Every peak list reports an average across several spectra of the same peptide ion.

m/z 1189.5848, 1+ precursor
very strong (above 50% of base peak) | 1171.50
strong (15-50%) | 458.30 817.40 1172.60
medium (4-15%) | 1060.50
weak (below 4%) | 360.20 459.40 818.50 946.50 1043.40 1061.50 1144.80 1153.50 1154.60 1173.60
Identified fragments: 1171.50 precursor-H2O+; 817.40 y7+; 458.30 y4+; 1060.50 y9+; 818.50 y7+ isotope; 1061.50 y9+ isotope; 459.40 y4+ isotope
Candidate: ENEPFDVALR
ID confidence: probable, 90%
Modified residues: none
Elemental formula: C52H80N14O18
Matched intensity: 79%
Bonds covered: 3 of 9
Source protein: Small ribosomal subunit protein bS21 (rpsU, P68679)
Residues: 8-17

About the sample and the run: The sample was obtained from Escherichia coli. For these spectra the fragmentation method was CID. Fragments were measured at unit resolution, so match them within 0.5 m/z.